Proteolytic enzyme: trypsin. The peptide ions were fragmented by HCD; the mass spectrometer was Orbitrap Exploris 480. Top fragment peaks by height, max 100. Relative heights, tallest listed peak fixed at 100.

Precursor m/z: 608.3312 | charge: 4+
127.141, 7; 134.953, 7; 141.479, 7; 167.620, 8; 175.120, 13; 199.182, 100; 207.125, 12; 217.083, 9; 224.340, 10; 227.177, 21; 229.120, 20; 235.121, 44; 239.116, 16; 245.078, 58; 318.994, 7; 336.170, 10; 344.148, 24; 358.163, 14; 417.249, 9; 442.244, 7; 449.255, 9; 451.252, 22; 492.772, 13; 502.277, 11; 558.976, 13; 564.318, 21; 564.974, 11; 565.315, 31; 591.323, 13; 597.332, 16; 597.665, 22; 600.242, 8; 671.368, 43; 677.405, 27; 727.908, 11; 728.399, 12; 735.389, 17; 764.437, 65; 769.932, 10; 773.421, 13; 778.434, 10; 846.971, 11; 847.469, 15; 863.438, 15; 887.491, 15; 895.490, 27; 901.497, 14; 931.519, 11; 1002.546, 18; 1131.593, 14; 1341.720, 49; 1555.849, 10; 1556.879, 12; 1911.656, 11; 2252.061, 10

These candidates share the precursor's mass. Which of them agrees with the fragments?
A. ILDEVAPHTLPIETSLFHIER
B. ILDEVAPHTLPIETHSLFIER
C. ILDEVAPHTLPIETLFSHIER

Candidate B, ILDEVAPHTLPIETHSLFIER. How many b and y ions does each candidate match? 17 for A, 20 for B and 17 for C.

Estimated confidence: 99%
Peaks accounted for: y1 175.120, a2 199.182, internal-PH-28 207.125, internal-DE-28 217.083, b2 227.177, internal-LD 229.120, internal-PH 235.121, internal-HT 239.116, internal-DE 245.078, internal-PHT 336.170, internal-DEV 344.148, internal-LDE 358.163, y3 417.249, y7-18(2+) 442.244, internal-PHTL 449.255, y7(2+) 451.252, y8-18(2+) 492.772, y4 564.318, y14(3+) 564.974, y15(3+) 597.332, y15(3+) 13C 597.665, y11(2+) 671.368, y5 677.405, y12(2+) 727.908, y19(3+) 735.389, y6 764.437, y13(2+) 778.434, y14(2+) 846.971, y14(2+) 13C 847.469, y15(2+) 895.490, y7 901.497, y8 1002.546, y9 1131.593, y11 1341.720, y13 1555.849